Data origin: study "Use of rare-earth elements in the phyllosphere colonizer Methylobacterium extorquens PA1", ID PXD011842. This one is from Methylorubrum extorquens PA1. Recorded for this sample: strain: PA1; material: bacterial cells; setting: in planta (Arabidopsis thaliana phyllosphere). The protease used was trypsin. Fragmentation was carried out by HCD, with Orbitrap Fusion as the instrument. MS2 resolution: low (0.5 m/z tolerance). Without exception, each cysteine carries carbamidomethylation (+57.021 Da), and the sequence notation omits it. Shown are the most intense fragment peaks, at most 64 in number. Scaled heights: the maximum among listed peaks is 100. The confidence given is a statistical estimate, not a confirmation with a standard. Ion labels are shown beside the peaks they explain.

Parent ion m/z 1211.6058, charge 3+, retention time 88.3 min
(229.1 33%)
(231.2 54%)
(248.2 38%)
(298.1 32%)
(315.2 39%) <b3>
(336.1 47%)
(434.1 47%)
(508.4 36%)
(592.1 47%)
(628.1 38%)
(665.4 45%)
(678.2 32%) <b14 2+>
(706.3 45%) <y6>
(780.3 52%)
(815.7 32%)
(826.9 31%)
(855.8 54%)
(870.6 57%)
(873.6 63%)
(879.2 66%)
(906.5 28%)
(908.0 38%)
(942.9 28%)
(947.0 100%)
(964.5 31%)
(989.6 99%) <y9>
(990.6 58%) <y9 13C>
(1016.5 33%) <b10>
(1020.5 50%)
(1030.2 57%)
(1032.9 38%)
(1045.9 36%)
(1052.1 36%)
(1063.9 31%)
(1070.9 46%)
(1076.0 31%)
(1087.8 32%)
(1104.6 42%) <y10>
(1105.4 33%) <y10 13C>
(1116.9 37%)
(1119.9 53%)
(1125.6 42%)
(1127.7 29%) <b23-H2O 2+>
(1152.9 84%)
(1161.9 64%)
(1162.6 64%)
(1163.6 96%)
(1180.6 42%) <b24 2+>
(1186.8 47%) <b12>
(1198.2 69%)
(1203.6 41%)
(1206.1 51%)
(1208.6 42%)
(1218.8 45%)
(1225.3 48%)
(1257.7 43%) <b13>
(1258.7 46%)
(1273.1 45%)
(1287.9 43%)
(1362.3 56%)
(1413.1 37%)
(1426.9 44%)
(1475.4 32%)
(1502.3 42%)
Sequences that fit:
1. TGRPAYELAGVAAPAPVTTAYTLSLGDPDAMEEAAR 0.90
Mods: none | Chemical formula: C158H250N42O54S | Mass error: +3.5 ppm | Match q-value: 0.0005 | Species: Methylorubrum extorquens | Measured neutral mass: 3631.796 Da | Stretches of unproven order: T1-R3, P4-G10, V11-A12, A15-S24, L25-G26, P28-A30, M31-R36